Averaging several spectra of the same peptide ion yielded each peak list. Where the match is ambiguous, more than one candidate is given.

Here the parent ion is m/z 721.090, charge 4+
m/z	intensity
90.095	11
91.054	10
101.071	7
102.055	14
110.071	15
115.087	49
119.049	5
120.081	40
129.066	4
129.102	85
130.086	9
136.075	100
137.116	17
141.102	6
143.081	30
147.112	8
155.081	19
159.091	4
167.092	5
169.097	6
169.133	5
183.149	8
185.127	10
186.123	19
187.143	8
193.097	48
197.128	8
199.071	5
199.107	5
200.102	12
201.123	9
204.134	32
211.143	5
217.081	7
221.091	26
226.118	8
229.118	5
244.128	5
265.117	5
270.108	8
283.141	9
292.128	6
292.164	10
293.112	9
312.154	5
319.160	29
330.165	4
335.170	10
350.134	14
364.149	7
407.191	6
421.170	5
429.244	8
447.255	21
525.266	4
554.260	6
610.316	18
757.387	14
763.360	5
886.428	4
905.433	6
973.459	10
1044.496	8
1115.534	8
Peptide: AAGYELGKDITLAM(+57.02)DC(+57.02)AASEFYKDGK
Probability correct: 0.80
Other contenders: AAGYELGK(+57.02)DITLAMDC(+57.02)AASEFYKDGK (0.10); AAGYELGKDITLAMD(+57.02)C(+57.02)AASEFYKDGK (0.05)
Source protein: Enolase (eno, P0A6P9)
Peak assignments under the best match:
101.07	AG-CO internal
102.06	Imm-E
115.09	a2
120.08	Imm-F
129.07	AG internal
129.10	y1-H2O
130.09	y1-NH3
136.08	Imm-Y
143.08	b2
147.11	y1
185.13	LA internal
186.12	y2-H2O
193.10	GY-CO internal
199.07	SE-H2O internal
200.10	b3
201.12	DI-CO internal
204.13	y2
217.08	SE internal
221.09	GY internal
229.12	DI internal
244.13	KD internal
265.12	YE-CO internal
292.13	AGY internal
292.16	YK internal
293.11	YE internal
312.15	DIT-H2O internal
319.16	y3
330.17	DIT internal
350.13	GYE internal
364.15	SEF internal
407.19	YKD internal
421.17	AGYE internal
429.24	y4-H2O
447.26	y4
554.26	FYKD internal
610.32	y5
757.39	y6
886.43	y7
905.43	b9
973.46	y8
1044.50	y9
1115.53	y10

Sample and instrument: organism=Escherichia coli. Fragmented by HCD.